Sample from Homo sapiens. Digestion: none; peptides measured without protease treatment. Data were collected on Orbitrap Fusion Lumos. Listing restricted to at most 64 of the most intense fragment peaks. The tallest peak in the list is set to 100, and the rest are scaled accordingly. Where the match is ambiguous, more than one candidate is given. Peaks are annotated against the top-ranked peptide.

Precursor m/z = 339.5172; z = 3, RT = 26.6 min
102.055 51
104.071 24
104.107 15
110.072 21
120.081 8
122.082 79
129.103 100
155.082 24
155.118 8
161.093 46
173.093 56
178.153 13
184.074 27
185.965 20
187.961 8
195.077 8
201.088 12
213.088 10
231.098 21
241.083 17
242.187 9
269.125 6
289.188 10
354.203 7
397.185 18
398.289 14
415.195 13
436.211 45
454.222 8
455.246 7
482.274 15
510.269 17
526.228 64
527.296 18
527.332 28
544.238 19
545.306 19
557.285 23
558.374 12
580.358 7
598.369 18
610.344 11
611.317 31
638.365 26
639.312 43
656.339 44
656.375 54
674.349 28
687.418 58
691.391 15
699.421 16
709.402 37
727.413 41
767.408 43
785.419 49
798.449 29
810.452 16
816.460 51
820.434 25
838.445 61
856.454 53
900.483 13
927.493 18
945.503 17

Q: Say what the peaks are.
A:
- 838.445: b7-H2O
- 656.375: b5
- 856.454: b7
- 102.055: a1
- 785.419: b6
- 161.093: y2
- 767.408: b6-H2O
- 527.332: int. ERIK
- 638.365: b5-H2O
- 231.098: a2
- 927.493: b8
- 397.185: b3-H2O
- 510.269: b4-H2O
- 241.083: b2-H2O
- 398.289: int. RIK
- 415.195: b3
- 455.246: b8-H2O++

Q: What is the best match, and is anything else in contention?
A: EERIKEAAA
Probability correct: 90%

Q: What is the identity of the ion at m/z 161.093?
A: Identity of m/z 161.093: y2 - the last 2 residues (AA), charge 1+.

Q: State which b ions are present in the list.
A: b3, b5, b6, b7 and b8.

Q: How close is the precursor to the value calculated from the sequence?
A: Taking 339.5172 as the calculated m/z, the error equals -0.1 ppm.